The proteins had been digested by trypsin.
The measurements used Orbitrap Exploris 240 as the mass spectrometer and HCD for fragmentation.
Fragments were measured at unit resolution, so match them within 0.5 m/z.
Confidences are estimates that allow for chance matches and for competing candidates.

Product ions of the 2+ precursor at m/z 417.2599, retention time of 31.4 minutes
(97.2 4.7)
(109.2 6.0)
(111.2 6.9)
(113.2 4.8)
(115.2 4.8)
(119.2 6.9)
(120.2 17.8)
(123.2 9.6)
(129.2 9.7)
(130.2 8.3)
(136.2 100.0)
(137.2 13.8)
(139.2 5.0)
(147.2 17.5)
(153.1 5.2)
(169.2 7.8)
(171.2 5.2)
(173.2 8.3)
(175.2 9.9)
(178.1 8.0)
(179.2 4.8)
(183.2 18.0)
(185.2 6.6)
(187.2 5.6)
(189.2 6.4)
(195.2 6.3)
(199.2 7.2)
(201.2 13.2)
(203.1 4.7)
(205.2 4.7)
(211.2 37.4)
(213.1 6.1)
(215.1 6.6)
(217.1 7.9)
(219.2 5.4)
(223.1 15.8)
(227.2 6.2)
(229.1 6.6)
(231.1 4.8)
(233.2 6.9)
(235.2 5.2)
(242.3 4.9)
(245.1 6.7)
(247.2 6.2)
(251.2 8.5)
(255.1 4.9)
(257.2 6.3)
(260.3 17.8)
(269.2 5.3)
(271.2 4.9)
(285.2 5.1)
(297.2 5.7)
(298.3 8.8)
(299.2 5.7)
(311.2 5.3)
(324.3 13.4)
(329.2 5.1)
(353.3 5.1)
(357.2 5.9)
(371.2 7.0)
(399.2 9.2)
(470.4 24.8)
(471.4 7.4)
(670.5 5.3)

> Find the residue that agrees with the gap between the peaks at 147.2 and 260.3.
The gap equals 113.1 and corresponds to leucine or isoleucine (L/I), which has a residue mass of 113.1.

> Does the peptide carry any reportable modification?
No.

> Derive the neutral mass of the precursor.
(m/z − 1.00728) × 2 = 832.505 Da.

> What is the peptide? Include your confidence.
YSLPLIK
Match confidence: 98%
Next best: n/a

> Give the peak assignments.
| m/z | ion |
|---|---|
| 147.2 | y1 |
| 260.3 | y2 |
| 470.4 | y4 |
| 670.5 | y6 |
| 251.2 | b2 |
| 129.2 | y1-H2O |
| 242.3 | y2-H2O |
| 233.2 | b2-H2O |
| 223.1 | a2 |
| 471.4 | y4+i |

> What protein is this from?
NADH-cytochrome b5 reductase (413189, A0A7M7R6H5), residues 55 to 61.

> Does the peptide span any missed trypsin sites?
The peptide contains none.

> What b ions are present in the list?
b2.